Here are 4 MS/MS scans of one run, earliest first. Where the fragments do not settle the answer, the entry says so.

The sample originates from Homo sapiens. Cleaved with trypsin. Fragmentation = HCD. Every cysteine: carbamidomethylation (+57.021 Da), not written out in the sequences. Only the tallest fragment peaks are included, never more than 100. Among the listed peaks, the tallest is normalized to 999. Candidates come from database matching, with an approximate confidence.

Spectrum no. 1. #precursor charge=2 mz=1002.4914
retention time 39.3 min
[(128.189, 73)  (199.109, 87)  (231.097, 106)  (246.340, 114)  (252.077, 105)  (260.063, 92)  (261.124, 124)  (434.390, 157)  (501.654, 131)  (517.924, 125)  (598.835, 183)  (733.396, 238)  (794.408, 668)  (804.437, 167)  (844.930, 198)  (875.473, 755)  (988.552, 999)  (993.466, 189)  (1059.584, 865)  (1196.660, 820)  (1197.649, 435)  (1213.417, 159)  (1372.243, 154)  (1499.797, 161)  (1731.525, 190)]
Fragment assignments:
199.109 → int. TP
231.097 → int. ET
261.124 → int. PY
598.835 → y(13)²⁺
733.396 → y(8)
794.408 → y(16)²⁺
804.437 → y(9)
844.930 → y(17)²⁺
875.473 → y(10)
988.552 → y(11)
1059.584 → y(12)
1196.660 → y(13)
Sequence: WETPYMHALAAAASSKGGR
Match confidence: 90%
Precursor error: -0.0 ppm
Share of listed intensity explained: 71%
Protein: Guanidinoacetate N-methyltransferase (GAMT, Q14353)
Residues: 45-63
Residues the ladder does not order: W1-E2, P4-M6, A12-R19

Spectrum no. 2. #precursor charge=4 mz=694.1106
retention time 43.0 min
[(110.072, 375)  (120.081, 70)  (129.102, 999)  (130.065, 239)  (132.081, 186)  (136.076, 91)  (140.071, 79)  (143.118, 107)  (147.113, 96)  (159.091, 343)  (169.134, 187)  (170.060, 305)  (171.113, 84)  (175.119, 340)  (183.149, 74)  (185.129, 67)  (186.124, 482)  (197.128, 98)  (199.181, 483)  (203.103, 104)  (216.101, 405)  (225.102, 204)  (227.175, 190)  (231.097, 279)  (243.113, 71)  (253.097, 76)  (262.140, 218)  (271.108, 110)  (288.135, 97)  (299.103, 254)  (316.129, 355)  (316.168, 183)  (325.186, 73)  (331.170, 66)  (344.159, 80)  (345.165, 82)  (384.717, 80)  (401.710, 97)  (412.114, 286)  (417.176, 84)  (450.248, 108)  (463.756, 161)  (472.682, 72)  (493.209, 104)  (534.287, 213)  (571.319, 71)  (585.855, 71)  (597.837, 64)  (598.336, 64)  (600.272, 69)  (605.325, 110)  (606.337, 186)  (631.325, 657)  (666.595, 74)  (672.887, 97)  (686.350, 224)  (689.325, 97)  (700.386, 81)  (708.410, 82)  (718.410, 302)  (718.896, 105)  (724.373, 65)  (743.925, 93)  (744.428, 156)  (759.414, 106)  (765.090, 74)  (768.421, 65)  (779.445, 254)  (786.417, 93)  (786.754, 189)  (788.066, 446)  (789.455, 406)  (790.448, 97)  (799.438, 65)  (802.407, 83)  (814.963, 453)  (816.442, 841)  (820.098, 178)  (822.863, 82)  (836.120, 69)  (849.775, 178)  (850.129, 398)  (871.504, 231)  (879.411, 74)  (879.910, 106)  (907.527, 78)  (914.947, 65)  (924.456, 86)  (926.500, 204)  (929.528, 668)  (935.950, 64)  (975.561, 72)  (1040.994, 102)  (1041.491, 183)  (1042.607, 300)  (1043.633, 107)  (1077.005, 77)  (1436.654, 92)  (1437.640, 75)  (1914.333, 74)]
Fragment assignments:
110.072 → imm. H
129.102 → y(1)-H2O
136.076 → imm. Y
147.113 → y(1)
159.091 → imm. W
199.181 → a(2)
227.175 → b(2)
463.756 → y(10)²⁺
534.287 → y(6)
605.325 → y(7)
718.410 → y(8)
789.455 → y(9)
924.456 → b(15)²⁺
926.500 → y(10)
Sequence: ILGKPVM[Oxidation]ERWETPYMHALAAAASSK
Match confidence: 50%
Lower-ranked matches: ILGKPVMERWETPYM[Oxidation]HALAAAASSK (confidence 40%)
These differ only in where the modification sits.
Protein: Guanidinoacetate N-methyltransferase (GAMT, Q14353)
Residues: 36-60

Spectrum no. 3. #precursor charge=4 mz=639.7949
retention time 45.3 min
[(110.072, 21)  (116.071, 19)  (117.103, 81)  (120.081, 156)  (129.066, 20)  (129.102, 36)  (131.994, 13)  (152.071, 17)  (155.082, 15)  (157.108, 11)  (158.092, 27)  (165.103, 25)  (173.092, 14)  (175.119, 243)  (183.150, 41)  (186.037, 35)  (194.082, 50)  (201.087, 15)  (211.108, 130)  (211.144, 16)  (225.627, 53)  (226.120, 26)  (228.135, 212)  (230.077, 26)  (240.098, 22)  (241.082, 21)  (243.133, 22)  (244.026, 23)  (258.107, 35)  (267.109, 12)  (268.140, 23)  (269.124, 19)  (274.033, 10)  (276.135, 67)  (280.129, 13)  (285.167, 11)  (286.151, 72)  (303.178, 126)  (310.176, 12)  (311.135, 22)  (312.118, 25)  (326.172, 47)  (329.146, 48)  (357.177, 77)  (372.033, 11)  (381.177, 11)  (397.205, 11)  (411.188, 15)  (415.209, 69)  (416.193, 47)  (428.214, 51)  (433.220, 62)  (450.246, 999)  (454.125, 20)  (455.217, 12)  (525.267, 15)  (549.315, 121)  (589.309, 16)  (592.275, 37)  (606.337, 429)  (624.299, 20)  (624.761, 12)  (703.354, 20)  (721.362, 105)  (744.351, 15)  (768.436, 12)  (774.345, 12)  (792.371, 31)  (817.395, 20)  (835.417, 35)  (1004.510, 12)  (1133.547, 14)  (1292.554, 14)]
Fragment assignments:
110.072 → imm. H
120.081 → imm. F
157.108 → y(1)-H2O
158.092 → y(1)-NH3
173.092 → int. EA-CO
175.119 → y(1)
183.150 → int. PI-CO
201.087 → int. EA
211.108 → b(2)-NH3
211.144 → int. PI
225.627 → y(3)²⁺
228.135 → b(2)
230.077 → int. ND
240.098 → int. QE-H2O
243.133 → int. IE
258.107 → int. QE
267.109 → int. EH
276.135 → int. FQ
285.167 → y(2)-H2O
286.151 → y(2)-NH3
303.178 → y(2)
311.135 → int. QEA-H2O
326.172 → int. PID
329.146 → int. QEA
357.177 → b(3)
397.205 → int. APID
411.188 → b(4)-NH3
428.214 → b(4)
433.220 → y(3)-NH3
450.246 → y(3)
455.217 → int. PIDE
525.267 → b(5)
549.315 → y(4)
589.309 → y(5)-NH3
592.275 → int. PIDEH
606.337 → y(5)
703.354 → y(6)-H2O
721.362 → y(6)
817.395 → y(7)-H2O
Sequence: VQEAPIDEHWIIECNDGVFQR as its M+1 isotope
Match confidence: 70%
Lower-ranked matches: VQEAPIDEHWIIECN[Deamidated]DGVFQR (confidence 20%)
Either deamidation, or the instrument picked a heavier isotope.
Protein: Guanidinoacetate N-methyltransferase (GAMT, Q14353)
Residues: 78-98

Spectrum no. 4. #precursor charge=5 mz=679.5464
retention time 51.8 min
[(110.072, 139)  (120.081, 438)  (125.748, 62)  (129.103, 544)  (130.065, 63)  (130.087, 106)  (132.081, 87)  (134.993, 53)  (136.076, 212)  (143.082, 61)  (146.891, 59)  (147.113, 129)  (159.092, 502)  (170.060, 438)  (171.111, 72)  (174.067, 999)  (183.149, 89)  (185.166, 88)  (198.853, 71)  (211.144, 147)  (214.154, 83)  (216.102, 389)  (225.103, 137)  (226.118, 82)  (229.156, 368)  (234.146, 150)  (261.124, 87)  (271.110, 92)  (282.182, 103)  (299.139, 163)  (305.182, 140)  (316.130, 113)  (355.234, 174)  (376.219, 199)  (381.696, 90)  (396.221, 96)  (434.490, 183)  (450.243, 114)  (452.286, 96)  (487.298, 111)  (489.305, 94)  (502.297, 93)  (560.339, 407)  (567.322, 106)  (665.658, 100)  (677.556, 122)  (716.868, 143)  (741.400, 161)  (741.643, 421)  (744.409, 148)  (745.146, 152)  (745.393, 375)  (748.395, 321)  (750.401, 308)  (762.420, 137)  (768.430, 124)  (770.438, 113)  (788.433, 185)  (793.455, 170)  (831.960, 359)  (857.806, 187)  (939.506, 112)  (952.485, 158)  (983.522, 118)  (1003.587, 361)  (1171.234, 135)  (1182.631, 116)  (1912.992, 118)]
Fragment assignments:
110.072 → imm. H
120.081 → imm. F
129.103 → y(1)-H2O
130.087 → y(1)-NH3
136.076 → imm. Y
147.113 → y(1)
159.092 → imm. W
234.146 → y(2)
305.182 → y(3)
316.130 → b(2)
376.219 → y(4)
489.305 → y(5)
560.339 → y(6)
748.395 → y(8)
750.401 → y(24)³⁺
831.960 → y(17)²⁺
939.506 → y(19)²⁺
952.485 → y(10)
Sequence: WETPYM[Oxidation]HALAAAASSKGGRVLEVGFGMAIAASK
Match confidence: 90%
Precursor error: -1.6 ppm
Share of listed intensity explained: 35%
Protein: Guanidinoacetate N-methyltransferase (GAMT, Q14353)
Residues: 45-77
Residues the ladder does not order: W1-E2, T3-L9, A10-S14, S15-K16, G17-V23, G24-F25, G26-M27